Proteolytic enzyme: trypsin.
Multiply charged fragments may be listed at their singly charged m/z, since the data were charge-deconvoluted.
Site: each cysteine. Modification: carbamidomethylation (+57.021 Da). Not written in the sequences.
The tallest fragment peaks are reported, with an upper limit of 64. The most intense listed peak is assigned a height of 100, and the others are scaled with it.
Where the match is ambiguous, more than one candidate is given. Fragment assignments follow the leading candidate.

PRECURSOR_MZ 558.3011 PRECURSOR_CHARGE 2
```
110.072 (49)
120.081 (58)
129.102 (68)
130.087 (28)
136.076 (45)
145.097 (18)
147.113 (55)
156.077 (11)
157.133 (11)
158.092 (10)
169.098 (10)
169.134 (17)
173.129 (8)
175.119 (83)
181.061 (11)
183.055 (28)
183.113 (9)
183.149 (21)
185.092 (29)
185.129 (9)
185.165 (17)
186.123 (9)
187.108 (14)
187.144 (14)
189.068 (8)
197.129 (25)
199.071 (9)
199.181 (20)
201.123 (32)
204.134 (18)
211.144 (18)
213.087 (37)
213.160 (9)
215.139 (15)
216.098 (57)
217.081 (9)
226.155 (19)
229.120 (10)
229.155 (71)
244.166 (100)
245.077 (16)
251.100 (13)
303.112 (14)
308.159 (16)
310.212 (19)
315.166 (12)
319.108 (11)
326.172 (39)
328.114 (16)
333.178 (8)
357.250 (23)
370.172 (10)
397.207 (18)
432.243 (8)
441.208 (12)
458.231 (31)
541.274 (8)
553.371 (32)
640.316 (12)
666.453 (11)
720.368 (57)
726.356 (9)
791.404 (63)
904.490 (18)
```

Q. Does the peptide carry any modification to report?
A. Yes. On the peptide: oxidation on M4.

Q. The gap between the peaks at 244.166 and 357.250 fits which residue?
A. gap=113.084; residue=leucine or isoleucine (L/I); residue mass=113.084

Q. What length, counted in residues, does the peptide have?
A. It contains 10 residues.

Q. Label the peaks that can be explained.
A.
147.113  y1+ +K
244.166  y2+ +P
357.250  y3+ +L
553.371  y5+ +PV
666.453  y6+ +L
189.068  b2+ +MG
303.112  b3+ +N
129.102  y1-H2O+
130.087  y1-NH3+
226.155  y2-H2O+

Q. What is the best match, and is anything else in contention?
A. MGNM(ox)LPVLPK
ID confidence: highly likely, 95%